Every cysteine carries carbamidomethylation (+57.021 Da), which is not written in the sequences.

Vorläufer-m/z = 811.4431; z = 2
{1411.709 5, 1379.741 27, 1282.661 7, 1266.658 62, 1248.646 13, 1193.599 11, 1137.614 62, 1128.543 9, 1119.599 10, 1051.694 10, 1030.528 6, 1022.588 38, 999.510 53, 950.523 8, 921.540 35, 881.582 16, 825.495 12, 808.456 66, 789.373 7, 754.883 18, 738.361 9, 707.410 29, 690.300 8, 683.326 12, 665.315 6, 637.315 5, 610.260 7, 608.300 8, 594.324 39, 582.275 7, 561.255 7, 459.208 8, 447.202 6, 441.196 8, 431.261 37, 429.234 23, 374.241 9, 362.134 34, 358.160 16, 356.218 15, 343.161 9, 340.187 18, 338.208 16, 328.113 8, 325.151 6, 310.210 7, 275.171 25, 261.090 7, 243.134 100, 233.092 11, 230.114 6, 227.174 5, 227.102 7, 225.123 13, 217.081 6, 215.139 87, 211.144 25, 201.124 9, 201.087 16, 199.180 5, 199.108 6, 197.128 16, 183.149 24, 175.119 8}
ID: ELLEDTLTLYGVGAK
Certainty: 0.90
Modifications: none; Monoisotopic mass: 1620.8611 Da; Mass error: +6.5 ppm; Share of listed intensity explained: 62%; Bonds covered: 11 of 14; Protein: CRISPR type III-associated protein domain-containing protein (aq_380, O66701); Order not fixed by the main ion series: E1-L2, G13-K15
Peak assignments: y3 +GAK (275.17), y4 +V (374.24), y5 +G (431.26), y6 +Y (594.32), y7 +L (707.41), y8 +T (808.46), y9 +L (921.54), y10 +T (1022.59), y11 +D (1137.61), y12 +E (1266.66), y13 +L (1379.74), b2 +EL (243.13), b3 +L (356.22), b11 (1248.65), y2-17 (201.12), y11-18 (1119.60), b2-18 (225.12), b3-18 (338.21), b5-18 (582.28), b6-18 (683.33), a2 (215.14), LL-28 internal (199.18), DT internal (217.08), LL internal (227.17), LED internal (358.16), LEDT internal (459.21)

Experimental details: The sample originates from Aquifex aeolicus. Sample conditions: strain: VF5; material: cells; medium: SME mineral medium with thiosulfate under H2/CO2; time: late exponential phase; extract: total protein extract (5% SDS), S-Trap digestion. enzyme=trypsin. Instrument: Q Exactive; fragmentation: HCD.